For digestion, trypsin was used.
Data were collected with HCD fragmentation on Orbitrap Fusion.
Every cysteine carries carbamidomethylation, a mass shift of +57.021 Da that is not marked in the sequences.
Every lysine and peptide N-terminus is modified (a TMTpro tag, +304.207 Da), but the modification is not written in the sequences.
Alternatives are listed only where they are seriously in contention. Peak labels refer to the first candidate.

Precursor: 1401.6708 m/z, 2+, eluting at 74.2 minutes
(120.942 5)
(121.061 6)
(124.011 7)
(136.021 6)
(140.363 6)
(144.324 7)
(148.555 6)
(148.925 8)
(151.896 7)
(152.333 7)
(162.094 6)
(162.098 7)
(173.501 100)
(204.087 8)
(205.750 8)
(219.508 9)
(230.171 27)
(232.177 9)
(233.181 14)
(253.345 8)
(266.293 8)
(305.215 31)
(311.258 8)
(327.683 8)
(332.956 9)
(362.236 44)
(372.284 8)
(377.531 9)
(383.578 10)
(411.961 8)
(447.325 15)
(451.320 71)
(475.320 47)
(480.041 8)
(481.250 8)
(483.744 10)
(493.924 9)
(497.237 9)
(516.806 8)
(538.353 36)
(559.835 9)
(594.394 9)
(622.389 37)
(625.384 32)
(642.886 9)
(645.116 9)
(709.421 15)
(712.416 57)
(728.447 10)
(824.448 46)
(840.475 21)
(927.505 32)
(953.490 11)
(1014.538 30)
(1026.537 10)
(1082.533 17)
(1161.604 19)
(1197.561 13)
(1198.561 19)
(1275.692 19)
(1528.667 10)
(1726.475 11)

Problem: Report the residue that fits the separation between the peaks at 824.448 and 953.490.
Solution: Gap of 129.042 observed, consistent with residue mass 129.043 for glutamate (E).

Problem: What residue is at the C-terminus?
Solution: Lysine, K.

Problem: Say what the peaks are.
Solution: 451.320 y1 +K, 538.353 y2 +S, 625.384 y3 +S, 712.416 y4 +S, 840.475 y5 +Q, 927.505 y6 +S, 1014.538 y7 +S, 1161.604 y8 +F, 362.236 b1 +G, 475.320 b2 +L, 622.389 b3 +F, 709.421 b4 +S, 824.448 b5 +D, 953.490 b6 +E, 1082.533 b7 +E, 1197.561 b8 +D, 1528.667 b11 +SED, 447.325 a2, 594.394 a3, 305.215 cleaved tag, 1198.561 b8 isotope

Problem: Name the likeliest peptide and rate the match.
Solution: GLFSDEEDSEDLFSSQSSSK
Posterior probability: 99%
Could also be: -